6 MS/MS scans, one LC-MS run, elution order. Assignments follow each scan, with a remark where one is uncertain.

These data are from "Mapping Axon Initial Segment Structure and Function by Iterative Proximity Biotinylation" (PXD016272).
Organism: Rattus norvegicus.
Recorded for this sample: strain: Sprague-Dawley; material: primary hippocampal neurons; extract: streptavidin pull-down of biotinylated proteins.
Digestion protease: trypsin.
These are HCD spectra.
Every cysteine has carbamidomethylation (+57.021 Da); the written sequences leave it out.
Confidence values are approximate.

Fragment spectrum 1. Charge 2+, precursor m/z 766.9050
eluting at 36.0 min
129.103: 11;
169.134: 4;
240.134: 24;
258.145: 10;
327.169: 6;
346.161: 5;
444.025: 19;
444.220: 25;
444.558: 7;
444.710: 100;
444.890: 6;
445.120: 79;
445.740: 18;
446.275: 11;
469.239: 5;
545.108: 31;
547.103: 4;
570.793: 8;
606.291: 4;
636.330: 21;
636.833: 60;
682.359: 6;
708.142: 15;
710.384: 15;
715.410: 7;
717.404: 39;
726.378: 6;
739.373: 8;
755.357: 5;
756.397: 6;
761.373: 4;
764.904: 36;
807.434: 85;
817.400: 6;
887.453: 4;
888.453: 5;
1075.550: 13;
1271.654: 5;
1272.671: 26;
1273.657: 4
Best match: AVSPAATQPPPPSGAGK, 60%; else none of these, 40%
Observed mass: 1531.795 Da
Identified fragments: 129.103 y1-H2O, 240.134 b3-H2O, 258.145 b3, 710.384 y8, 726.378 b8, 807.434 y9

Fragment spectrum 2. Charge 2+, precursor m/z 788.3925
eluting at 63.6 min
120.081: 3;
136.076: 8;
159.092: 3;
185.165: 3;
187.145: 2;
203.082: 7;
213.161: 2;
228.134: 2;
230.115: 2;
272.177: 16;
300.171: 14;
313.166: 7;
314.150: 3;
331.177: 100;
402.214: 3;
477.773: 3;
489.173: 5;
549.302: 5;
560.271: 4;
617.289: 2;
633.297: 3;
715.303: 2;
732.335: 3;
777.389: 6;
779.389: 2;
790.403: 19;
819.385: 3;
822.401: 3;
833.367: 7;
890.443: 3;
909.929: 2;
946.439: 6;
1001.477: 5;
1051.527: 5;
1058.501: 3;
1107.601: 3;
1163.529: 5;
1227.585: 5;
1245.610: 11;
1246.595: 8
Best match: no reliable match
Observed mass: 1574.770 Da

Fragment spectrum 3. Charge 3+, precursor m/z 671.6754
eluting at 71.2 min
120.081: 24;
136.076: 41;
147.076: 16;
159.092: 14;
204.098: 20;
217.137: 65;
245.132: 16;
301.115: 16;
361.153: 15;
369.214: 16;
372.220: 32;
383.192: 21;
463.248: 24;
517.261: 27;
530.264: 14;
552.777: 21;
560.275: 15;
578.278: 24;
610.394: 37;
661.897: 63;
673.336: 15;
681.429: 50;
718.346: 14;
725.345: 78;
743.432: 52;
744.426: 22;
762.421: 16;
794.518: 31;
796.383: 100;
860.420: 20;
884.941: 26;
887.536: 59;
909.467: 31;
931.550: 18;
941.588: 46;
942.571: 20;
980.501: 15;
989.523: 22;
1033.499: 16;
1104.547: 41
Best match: no confident match
Observed mass: 2012.004 Da

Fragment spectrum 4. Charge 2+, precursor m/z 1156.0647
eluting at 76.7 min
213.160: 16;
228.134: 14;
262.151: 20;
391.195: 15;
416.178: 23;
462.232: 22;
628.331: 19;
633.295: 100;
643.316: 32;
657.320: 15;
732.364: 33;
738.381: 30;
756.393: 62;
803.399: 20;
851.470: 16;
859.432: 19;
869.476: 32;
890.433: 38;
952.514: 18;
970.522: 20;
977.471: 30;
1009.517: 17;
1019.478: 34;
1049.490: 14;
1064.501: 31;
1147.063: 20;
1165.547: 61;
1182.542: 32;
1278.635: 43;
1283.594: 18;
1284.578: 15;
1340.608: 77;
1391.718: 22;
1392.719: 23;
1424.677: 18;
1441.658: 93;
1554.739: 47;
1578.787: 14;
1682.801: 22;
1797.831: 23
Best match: none found
Observed mass: 2310.115 Da

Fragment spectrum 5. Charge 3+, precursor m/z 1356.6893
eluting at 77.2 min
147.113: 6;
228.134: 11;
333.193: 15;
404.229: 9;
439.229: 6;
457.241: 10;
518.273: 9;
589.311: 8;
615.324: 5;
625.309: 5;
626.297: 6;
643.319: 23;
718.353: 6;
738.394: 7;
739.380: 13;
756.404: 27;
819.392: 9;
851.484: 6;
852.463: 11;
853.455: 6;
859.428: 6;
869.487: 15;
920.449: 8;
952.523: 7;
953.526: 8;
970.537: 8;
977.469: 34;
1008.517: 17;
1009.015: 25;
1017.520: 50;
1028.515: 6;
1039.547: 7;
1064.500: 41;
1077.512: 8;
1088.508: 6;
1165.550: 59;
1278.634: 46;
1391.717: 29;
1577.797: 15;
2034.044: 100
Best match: no confident match
Observed mass: 4067.046 Da

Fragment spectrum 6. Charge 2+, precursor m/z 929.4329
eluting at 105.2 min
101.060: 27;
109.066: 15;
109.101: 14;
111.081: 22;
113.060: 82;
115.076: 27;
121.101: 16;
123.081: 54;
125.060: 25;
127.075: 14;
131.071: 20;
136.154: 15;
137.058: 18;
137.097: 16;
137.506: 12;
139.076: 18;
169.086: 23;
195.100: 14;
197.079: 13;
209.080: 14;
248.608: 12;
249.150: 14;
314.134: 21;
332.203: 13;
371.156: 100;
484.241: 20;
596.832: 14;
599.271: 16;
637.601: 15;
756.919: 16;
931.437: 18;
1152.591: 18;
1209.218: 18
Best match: none found
Observed mass: 1856.851 Da